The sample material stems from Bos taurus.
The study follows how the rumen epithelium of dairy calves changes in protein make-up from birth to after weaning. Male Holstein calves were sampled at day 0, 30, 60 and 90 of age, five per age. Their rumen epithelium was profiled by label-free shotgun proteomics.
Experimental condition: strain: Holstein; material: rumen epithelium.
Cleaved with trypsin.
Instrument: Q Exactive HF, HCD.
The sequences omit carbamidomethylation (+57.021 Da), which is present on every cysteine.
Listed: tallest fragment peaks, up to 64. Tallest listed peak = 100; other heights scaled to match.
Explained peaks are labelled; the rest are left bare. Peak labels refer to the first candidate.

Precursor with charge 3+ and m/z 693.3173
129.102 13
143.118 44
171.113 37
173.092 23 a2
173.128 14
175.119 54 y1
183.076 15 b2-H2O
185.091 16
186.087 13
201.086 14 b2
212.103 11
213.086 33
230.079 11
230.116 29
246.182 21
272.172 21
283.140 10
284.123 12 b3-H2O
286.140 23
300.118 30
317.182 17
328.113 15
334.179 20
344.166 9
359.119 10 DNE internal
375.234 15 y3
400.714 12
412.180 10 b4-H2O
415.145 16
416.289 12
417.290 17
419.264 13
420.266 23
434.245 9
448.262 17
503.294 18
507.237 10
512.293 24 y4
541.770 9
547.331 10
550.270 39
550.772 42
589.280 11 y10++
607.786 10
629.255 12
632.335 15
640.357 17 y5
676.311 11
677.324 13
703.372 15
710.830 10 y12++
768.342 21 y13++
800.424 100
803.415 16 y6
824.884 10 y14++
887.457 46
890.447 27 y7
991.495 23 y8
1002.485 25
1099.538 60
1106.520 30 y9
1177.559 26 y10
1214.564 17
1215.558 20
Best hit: EATQIDNEADTSYQHSLR (almost certain)
Molecular formula: C85H132N26O35 | Precursor mass error: -2.3 ppm | Share of listed intensity explained: 27% | Backbone bonds with an ion: 13 of 17 | Protein match: Laminin subunit gamma-2 (LAMC2, A0AAA9ST58) | Protein positions: 832-849 | Taxon: Bos taurus | Residues the ladder does not order: E1-A2, T3-Q4, N7-E8, S16-L17
Probable co-eluting peptide: AVDPDSPAEASGLR/2 at m/z 692.84, with b2 171.11, b3 286.14, y5 503.29, y6 632.34, y7 703.37, y8 800.42, y9 887.46, y10 1002.49, y11 1099.54, y12 1214.56